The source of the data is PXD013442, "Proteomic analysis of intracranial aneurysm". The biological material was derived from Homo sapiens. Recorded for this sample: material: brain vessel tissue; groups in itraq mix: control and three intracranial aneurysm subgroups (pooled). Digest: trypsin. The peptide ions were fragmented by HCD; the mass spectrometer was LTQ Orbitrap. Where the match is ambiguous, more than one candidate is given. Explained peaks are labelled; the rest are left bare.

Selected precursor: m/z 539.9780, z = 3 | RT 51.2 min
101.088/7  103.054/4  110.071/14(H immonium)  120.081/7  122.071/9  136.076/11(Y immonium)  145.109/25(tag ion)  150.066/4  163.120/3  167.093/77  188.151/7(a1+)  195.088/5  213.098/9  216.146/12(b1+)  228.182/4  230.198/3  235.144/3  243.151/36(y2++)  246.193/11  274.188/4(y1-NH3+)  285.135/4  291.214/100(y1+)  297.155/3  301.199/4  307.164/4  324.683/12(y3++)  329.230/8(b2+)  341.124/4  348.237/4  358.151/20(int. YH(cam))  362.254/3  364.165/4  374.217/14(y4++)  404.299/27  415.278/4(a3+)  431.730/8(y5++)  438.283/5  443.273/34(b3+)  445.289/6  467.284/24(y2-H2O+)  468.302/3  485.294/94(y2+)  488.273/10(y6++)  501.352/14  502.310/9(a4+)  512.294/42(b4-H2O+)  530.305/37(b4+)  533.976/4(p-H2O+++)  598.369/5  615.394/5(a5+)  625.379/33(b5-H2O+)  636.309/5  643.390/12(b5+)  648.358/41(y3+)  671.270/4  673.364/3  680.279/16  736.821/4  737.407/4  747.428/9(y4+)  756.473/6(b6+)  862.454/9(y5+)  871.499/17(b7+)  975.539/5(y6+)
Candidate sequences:
1) (itraq4)-ALNSIIDVYH(cam)K(itraq4) [strong]
Chemical formula: C68[13C]6H120N18[15N]2O20
Theoretical neutral mass: 1616.9130 Da
Precursor error: -0.5 ppm
Explained intensity: 71%
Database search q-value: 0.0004
Observed mass: 1616.912 Da